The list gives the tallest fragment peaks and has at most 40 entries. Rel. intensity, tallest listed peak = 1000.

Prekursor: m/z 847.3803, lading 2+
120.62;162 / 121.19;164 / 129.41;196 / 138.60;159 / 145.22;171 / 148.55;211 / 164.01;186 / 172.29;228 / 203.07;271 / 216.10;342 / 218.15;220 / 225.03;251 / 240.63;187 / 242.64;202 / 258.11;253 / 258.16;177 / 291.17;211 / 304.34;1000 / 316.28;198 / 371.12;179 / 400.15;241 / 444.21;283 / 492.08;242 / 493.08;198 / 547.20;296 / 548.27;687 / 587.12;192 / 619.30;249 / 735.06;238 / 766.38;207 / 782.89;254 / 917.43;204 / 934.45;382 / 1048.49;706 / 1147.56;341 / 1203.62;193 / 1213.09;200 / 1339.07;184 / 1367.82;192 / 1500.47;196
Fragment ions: 218.15 y2 +AK; 548.27 y5 +SQD; 619.30 y6 +A; 934.45 y9 +SDL; 1048.49 y10 +N; 1147.56 y11 +V; 203.07 b2 +DS; 547.20 b5 +SQE; 444.21 y4-NH3; 400.15 b4-H2O
ID: DSSQEVNSDLASQDAK [90%]
Neutral mass: 1692.746 Da

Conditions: The digestion used trypsin. The experiment used Q Exactive as its mass spectrometer.